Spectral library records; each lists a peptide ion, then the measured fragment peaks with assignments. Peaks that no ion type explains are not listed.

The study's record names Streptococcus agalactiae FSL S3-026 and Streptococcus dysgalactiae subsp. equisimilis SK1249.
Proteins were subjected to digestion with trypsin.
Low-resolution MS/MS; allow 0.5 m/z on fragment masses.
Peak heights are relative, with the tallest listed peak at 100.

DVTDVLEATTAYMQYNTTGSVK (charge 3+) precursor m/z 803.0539
(333.17, 18) "y3"; (530.35, 27) "b5"; (592.39, 14) "y6"; (643.39, 17) "b6"; (646.27, 10) "y11^2"; (681.94, 12) "y12^2"; (706.20, 23) "b13^2 or y7"; (772.40, 36) "b7"
(773.42, 15) "b7+i"; (818.65, 22) "y15^2"; (869.47, 21) "y8"; (883.21, 30) "y16^2"; (939.64, 68) "y17^2"; (944.46, 12) "b9"; (997.73, 34) "y9"; (998.67, 14) "y9+i"
(1046.75, 16) "y19^2"; (1097.31, 100) "y20^2"; (1122.31, 39) "b21-H2O^2"
Match confidence: almost certain, 99%

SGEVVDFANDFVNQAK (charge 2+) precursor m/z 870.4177
(346.24, 12) "y3"; (373.11, 25) "b4"; (443.19, 12) "y4-NH3"; (460.21, 97) "y4"; (461.23, 20) "y4+i"; (472.23, 41) "b5"; (559.30, 34) "y5"; (569.33, 14) "b6-H2O"
(587.25, 31) "b6"; (706.43, 47) "y6"; (707.42, 13) "y6+i"; (716.36, 19) "b7-H2O"; (734.26, 62) "b7"; (735.39, 20) "b7+i"; (787.28, 18) "b8-H2O"; (788.47, 11) "b8-H2O+i"
(798.57, 17) "y14^2"; (805.39, 61) "b8"; (806.42, 28) "b8+i"; (821.39, 41) "y7"; (822.37, 15) "y7+i"; (919.46, 17) "b9"; (935.45, 93) "y8"; (936.52, 52) "y8+i"
(1006.46, 100) "y9"; (1007.49, 55) "y9+i"; (1034.43, 30) "b10"; (1035.48, 17) "b10+i"; (1153.63, 58) "y10"; (1154.57, 50) "y10+i"; (1181.50, 25) "b11"; (1182.46, 12) "b11+i"
(1263.59, 16) "b12-NH3"; (1268.53, 93) "y11"; (1269.55, 81) "y11+i"; (1280.53, 62) "b12"; (1281.51, 44) "b12+i"; (1367.60, 44) "y12"; (1368.59, 26) "y12+i"; (1394.61, 13) "b13"
(1522.57, 23) "b14"; (1523.72, 18) "b14+i"; (1593.68, 22) "b15"; (1594.65, 16) "b15+i"
Match confidence: almost certain, 99%

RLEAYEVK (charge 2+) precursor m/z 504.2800
(147.07, 3) "y1"; (228.06, 4) "y2-H2O"; (246.10, 38) "y2"; (399.26, 3) "b3"; (470.36, 3) "b4"; (471.38, 1) "b4+i"; (609.30, 3) "y5"; (633.38, 5) "b5"
(762.34, 100) "b6"; (763.34, 39) "b6+i"; (861.46, 21) "b7"; (862.43, 11) "b7+i"
Match confidence: almost certain, 99%

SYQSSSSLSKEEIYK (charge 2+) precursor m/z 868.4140
(310.13, 23) "y2"; (423.26, 15) "y3"; (552.34, 24) "y4"; (553.27, 14) "b5"; (679.56, 21) "y12^2"; (681.36, 24) "y5"; (682.39, 11) "y5+i"; (743.58, 80) "y13^2"
(809.42, 15) "y6"; (840.43, 18) "b8"; (841.32, 13) "b8+i"; (859.65, 100) "prec-H2O^2"; (896.51, 55) "y7"; (897.57, 31) "y7+i"; (1009.54, 24) "y8"; (1010.58, 12) "y8+i"
(1096.65, 24) "y9"; (1097.67, 13) "y9+i"; (1183.62, 38) "y10"; (1184.56, 48) "b11"; (1185.55, 17) "b11+i"; (1270.75, 24) "y11"; (1271.73, 18) "y11+i"; (1313.58, 28) "b12"
(1314.57, 18) "b12+i"; (1357.64, 43) "y12"; (1358.74, 19) "y12+i"; (1426.61, 62) "b13"; (1427.67, 35) "b13+i"; (1589.68, 26) "b14"; (1590.87, 15) "b14+i"
Match confidence: highly likely, 90%